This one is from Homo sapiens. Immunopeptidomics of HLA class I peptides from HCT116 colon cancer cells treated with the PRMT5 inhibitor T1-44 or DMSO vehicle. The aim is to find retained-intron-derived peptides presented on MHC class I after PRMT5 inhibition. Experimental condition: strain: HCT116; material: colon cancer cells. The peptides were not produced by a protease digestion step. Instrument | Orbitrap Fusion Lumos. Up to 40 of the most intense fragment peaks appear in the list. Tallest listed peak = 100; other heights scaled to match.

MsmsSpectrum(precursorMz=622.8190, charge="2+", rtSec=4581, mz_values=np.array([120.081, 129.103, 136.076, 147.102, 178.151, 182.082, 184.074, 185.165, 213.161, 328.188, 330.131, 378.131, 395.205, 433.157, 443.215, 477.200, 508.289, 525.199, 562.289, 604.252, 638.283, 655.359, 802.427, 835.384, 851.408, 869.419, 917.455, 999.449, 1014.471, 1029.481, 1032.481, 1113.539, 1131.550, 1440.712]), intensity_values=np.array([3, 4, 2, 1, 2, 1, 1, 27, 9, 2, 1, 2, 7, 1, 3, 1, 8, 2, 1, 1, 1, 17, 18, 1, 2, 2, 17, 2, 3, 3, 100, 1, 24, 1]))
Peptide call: IVDDFFIGRY
Assignment confidence: 99%
Modifications: none; Theoretical neutral mass: 1243.6237 Da; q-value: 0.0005; Source protein: Transmembrane protein 218 (TMEM218, A2RU14); Residues: 72-81; Residues the ladder does not order: G8-R9
Interpreted peaks: y1 at 182.08; y3 at 395.21; y4 at 508.29; y5 at 655.36; y6 at 802.43; y7 at 917.46; y8 at 1032.48; y9 at 1131.55; b2 at 213.16; b3 at 328.19; b4 at 443.22; y8-H2O at 1014.47; y9-H2O at 1113.54; a2 at 185.17; internal VDD at 330.13; internal DDF at 378.13; internal VDDF at 477.20; internal DDFF at 525.20; immonium F at 120.08; immonium Y at 136.08